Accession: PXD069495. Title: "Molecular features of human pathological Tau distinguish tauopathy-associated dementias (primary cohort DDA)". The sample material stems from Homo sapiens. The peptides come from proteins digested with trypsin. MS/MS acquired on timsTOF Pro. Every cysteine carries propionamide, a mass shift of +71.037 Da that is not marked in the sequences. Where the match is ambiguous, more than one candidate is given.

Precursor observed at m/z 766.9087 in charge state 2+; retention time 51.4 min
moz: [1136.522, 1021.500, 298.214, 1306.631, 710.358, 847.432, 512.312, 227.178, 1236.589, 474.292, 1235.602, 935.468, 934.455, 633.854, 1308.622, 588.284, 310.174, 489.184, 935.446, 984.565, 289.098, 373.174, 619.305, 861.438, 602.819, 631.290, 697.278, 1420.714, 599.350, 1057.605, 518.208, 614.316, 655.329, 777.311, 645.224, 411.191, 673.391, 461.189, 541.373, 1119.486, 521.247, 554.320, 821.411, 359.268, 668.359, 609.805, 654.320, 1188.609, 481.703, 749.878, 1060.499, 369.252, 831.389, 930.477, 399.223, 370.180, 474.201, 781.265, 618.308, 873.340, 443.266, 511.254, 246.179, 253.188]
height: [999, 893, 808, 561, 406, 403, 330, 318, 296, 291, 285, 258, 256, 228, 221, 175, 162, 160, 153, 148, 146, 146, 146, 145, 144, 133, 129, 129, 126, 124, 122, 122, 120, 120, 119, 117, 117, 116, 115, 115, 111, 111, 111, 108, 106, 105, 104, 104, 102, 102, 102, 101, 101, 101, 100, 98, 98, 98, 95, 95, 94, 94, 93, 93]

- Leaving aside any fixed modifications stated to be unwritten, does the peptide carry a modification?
  No modification to report.

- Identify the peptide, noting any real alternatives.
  {"ILAVDSSCQADLVK": "firm"}

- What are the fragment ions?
  b2 at 227.178; y2 at 246.179; b3 at 298.214; y3 at 359.268; AVDS internal at 373.174; LAVD internal at 399.223; y4 at 474.292; y9 2+ at 511.254; b5 at 512.312; b6 at 599.350; y11 2+ at 618.308; b7-H2O at 668.359; y6 at 673.391; y13 2+ at 710.358; y7 at 847.432; y8 at 934.455; y9 at 1021.500; y10-NH3 at 1119.486; y10 at 1136.522; y11 at 1235.602; y12 at 1306.631

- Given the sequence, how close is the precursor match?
  From the calculated m/z, 766.9031, an error of +7.3 ppm follows.

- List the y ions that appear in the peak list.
  y2, y3, y4, y6, y7, y8, y9, y10, y11, y12 and y13.

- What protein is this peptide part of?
  Regulatory-associated protein of mTOR (RPTOR, Q8N122), residues 498 to 511.